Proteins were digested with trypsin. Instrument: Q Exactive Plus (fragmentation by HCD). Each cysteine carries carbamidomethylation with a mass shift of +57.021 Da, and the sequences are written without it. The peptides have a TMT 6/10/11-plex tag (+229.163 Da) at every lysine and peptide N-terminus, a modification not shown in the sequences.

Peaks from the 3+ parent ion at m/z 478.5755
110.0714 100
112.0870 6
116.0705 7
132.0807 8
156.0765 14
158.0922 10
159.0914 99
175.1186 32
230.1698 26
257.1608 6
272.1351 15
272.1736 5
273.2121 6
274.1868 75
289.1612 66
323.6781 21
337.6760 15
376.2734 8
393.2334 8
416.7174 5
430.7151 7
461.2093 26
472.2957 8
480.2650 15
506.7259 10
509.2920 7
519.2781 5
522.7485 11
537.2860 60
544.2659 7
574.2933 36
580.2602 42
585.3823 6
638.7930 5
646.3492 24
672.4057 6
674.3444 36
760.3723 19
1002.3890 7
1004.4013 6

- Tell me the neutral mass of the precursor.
  1432.705 Da [(m/z − 1.00728) × 3].

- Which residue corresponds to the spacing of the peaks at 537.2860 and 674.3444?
  Taking the difference yields 137.0584, in agreement with histidine (H), residue mass 137.0589.

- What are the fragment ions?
  175.1186: y1
289.1612: y2
461.2093: y4
574.2933: y5
760.3723: y6
393.2334: b1
480.2650: b2
537.2860: b3
674.3444: b4
337.6760: b4²⁺
430.7151: b5²⁺
158.0922: y1-NH3
272.1351: y2-NH3
519.2781: b3-H2O
509.2920: a3
646.3492: a4
110.0714: H immonium
112.0870: R-NH3 immonium
159.0914: W immonium
230.1698: cleaved tag

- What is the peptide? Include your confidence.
  YSGHWLGDNR (near certain, 99%)

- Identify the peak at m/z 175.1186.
  Ion: y1. m/z: 175.1186. Corresponds to the last residue (R), charge 1+.

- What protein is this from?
  P-type domain-containing protein (GAA2, A0A8V0Z4C3), residues 607 to 616.

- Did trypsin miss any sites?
  Zero missed sites.

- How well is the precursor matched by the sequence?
  Against the calculated m/z of 478.5756, the error is -0.3 ppm.